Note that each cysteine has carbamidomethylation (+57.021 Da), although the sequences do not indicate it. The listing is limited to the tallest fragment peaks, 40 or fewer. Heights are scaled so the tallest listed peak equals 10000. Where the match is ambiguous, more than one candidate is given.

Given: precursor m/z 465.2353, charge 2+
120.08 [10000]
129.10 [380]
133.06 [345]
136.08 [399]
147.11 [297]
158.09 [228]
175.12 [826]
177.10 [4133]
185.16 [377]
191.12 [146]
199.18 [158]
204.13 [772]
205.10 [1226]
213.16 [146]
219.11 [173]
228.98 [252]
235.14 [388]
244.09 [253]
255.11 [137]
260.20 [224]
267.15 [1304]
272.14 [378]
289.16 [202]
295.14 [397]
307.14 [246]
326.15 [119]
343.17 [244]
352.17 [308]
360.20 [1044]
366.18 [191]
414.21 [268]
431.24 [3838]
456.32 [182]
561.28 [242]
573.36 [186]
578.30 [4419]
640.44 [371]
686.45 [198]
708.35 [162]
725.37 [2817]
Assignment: GFFFAANR
Match probability: 99%
Mods: none
Precursor error: +0.5 ppm
Intensity explained: 86%
Bond coverage: 6 of 7
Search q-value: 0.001
Residues whose order the peaks leave open: G1-F2
Explained peaks: 175.12 [y1 +R], 289.16 [y2 +N], 360.20 [y3 +A], 431.24 [y4 +A], 578.30 [y5 +F], 725.37 [y6 +F], 205.10 [b2 +GF], 352.17 [b3 +F], 158.09 [y1-NH3], 272.14 [y2-NH3], 343.17 [y3-NH3], 414.21 [y4-NH3], 561.28 [y5-NH3], 708.35 [y6-NH3], 177.10 [a2], 191.12 [FA-CO internal], 219.11 [FA internal], 267.15 [FF-CO internal], 295.14 [FF internal], 366.18 [FFA internal], 120.08 [imm. F]

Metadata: Experimental condition: organism: Metallosphaera javensis and Candidatus Micrarchaeota ARM-1; material: whole cells; treatment: co-culture with symbiont ARM-1. Digestion protease: trypsin. Instrument: Orbitrap Exploris 480; fragmentation: HCD.